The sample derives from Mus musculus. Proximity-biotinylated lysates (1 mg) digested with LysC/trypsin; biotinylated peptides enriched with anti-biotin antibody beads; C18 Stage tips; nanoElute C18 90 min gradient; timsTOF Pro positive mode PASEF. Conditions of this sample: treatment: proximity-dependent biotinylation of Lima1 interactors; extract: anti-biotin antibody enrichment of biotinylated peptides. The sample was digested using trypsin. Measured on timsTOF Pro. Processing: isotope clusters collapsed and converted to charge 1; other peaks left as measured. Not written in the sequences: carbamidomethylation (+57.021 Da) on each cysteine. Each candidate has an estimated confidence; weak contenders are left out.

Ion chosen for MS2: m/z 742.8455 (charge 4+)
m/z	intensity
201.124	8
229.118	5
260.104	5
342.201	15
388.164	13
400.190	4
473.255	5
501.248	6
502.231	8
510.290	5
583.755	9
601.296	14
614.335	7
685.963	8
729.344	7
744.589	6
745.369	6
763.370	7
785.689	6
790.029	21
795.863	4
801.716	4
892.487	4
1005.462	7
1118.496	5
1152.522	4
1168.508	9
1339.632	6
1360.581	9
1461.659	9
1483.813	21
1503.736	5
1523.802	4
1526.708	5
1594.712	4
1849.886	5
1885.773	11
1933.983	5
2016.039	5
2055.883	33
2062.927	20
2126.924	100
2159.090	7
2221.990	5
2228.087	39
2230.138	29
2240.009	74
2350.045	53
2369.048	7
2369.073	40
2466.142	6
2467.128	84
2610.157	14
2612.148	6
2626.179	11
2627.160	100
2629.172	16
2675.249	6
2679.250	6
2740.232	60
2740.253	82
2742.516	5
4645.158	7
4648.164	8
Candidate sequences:
1. DILCVQIAGLCHDLGHGPFSHM(ox)FDGR (highly likely, 90%)
Modified residues: oxidation on M22
Calculated monoisotopic mass: 2967.3578 Da
Precursor mass error: -1.7 ppm
Intensity explained: 63%
Cleavages seen: 10 of 25
Organism: Mus musculus
Residues whose order the peaks leave open: D1-I2, G9-L10, C11-L14, G15-H16, G17-R26
What each peak is: y10^2+ 583.755, y12 1360.581, y16 1885.773, y18 2055.883, y18^3+ 685.963, y19 2126.924, y20 2240.009, y21^3+ 790.029, y22 2467.128, y23 2627.160, y24 2740.253, b2 229.118, b3 342.201, b4 502.231, b5 601.296, y19-CH4SO 2062.927, y20-H2O 2221.990, y21-H2O 2350.045, y23-NH3 2610.157, a2 201.124, int(CV) 260.104, int(CVQ) 388.164, int(LCVQ) 501.248